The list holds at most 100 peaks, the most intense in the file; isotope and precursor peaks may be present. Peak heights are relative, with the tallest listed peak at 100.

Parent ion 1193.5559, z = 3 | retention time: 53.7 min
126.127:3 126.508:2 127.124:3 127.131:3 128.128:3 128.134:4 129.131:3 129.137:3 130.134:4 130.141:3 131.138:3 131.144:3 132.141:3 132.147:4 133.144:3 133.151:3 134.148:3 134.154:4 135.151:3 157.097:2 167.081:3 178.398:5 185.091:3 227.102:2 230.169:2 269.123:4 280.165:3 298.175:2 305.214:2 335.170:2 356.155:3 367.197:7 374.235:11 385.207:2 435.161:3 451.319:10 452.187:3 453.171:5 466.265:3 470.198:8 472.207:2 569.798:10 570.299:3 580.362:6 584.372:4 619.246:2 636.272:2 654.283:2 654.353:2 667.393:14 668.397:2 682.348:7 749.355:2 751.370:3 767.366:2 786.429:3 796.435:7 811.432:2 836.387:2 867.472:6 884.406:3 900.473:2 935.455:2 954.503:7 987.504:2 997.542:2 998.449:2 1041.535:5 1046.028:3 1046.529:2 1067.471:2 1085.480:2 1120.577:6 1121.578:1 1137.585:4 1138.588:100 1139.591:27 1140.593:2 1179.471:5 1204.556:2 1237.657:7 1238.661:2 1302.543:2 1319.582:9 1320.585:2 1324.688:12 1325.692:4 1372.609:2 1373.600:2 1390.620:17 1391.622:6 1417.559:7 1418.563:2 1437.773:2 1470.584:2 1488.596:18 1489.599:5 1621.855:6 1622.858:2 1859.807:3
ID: [+304.2071]-S[+79.9663]PISDNSGC[+57.0215]DAPGNSNPSLSVPSSAESEK[+304.2071]
Assignment confidence: 0.99
Modifications: a TMTpro tag on the N-terminus, phosphorylation on S1, carbamidomethylation on C9 and a TMTpro tag on K29
Theoretical neutral mass: 3577.6377 Da
Precursor error: +2.3 ppm
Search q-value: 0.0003
Protein match: Protein SCAF11 (SCAF11, Q99590)
Measured neutral mass: 3577.646 Da
Labelled peaks: 451.319 y(1), 580.362 y(2), 667.393 y(3), 796.435 y(4), 867.472 y(5), 954.503 y(6), 1041.535 y(7), 1138.588 y(8), 569.798 y(8)²⁺, 1237.657 y(9), 1324.688 y(10), 1437.773 y(11), 1621.855 y(13), 811.432 y(13)²⁺, 1046.028 y(18)²⁺, 472.207 b(1), 682.348 b(3), 884.406 b(5), 998.449 b(6), 1085.480 b(7), 1302.543 b(9), 1417.559 b(10), 1488.596 b(11), 1120.577 y(8)-H2O, 584.372 b(3)-H3PO4, 751.370 b(4)-H2O, 786.429 b(5)-H3PO4, 900.473 b(6)-H3PO4, 987.504 b(7)-H3PO4, 1067.471 b(7)-H2O, 1204.556 b(9)-H3PO4, 1319.582 b(10)-H3PO4, 1390.620 b(11)-H3PO4, 1470.584 b(11)-H2O, 1859.807 b(16)-H3PO4, 654.353 a(3), 157.097 int. PS-CO, 167.081 int. PS-H2O, 185.091 int. PS, 269.123 int. PGN, 280.165 int. PIS-H2O, 298.175 int. PIS, 356.155 int. PGNS, 385.207 int. PSLS, 470.198 int. PGNSN, 305.214 tag ion, 126.127 reporter ion, 127.124 reporter ion, 127.131 reporter ion, 128.128 reporter ion, 128.134 reporter ion, 129.131 reporter ion, 129.137 reporter ion, 130.134 reporter ion, 130.141 reporter ion, 131.138 reporter ion, 131.144 reporter ion, 132.141 reporter ion, 132.147 reporter ion, 133.144 reporter ion, 133.151 reporter ion, 134.148 reporter ion, 134.154 reporter ion, 135.151 reporter ion, 570.299 y(8)²⁺ M+1, 668.397 y(3) M+1, 1046.529 y(18)²⁺ M+1, 1121.578 y(8)-H2O M+1, 1139.591 y(8) M+1, 1140.593 y(8) M+2, 1238.661 y(9) M+1, 1320.585 b(10)-H3PO4 M+1, 1325.692 y(10) M+1, 1391.622 b(11)-H3PO4 M+1, 1418.563 b(10) M+1, 1489.599 b(11) M+1, 1622.858 y(13) M+1

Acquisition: The sample material stems from Homo sapiens. Urea lysis, reduction/alkylation, LysC/trypsin digestion, TMTpro-18plex labelling, Fe-NTA phosphopeptide enrichment (mini-phos), StageTip desalting; nanoLC on Accucore C18 column, Orbitrap Fusion Lumos with FAIMSpro, high-resolution MS2. Recorded for this sample: extract: phosphopeptide enrichment (Fe-NTA). The sample was digested using trypsin. Mass spectrometer: Orbitrap Fusion Lumos. Fragmentation method: HCD.